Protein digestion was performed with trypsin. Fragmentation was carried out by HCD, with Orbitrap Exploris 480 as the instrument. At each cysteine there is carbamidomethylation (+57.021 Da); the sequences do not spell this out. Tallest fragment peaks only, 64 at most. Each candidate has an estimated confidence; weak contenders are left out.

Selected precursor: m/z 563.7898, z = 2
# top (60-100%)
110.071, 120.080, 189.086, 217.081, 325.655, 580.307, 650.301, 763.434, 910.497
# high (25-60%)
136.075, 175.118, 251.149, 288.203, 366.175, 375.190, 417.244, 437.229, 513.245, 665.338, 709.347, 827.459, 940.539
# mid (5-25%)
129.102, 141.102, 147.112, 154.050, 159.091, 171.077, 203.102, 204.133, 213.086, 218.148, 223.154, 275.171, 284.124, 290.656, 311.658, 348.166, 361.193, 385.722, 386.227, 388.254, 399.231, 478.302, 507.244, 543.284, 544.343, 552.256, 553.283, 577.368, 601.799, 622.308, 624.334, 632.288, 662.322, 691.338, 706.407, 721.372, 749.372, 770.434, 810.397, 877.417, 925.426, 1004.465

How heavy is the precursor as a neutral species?
That works out to 1125.565 Da: (m/z − 1.00728) × 2.

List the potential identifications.
1. SEFGEVFLAK: 99%

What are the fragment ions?
147.112 y(1), 218.148 y(2), 478.302 y(4), 577.368 y(5), 706.407 y(6), 763.434 y(7), 910.497 y(8), 217.081 b(2), 129.102 y(1)-H2O, 189.086 a(2), 120.080 F immonium
Another precursor seems to contribute: HIFDHVIGPEGVLAGK [z=3] - 204.133 y(2), 251.149 b(2), 275.171 y(3), 388.254 y(4), 513.245 b(4), 544.343 y(6), 650.301 b(5), 749.372 b(6), 770.434 y(8), 827.459 y(9), 940.539 y(10)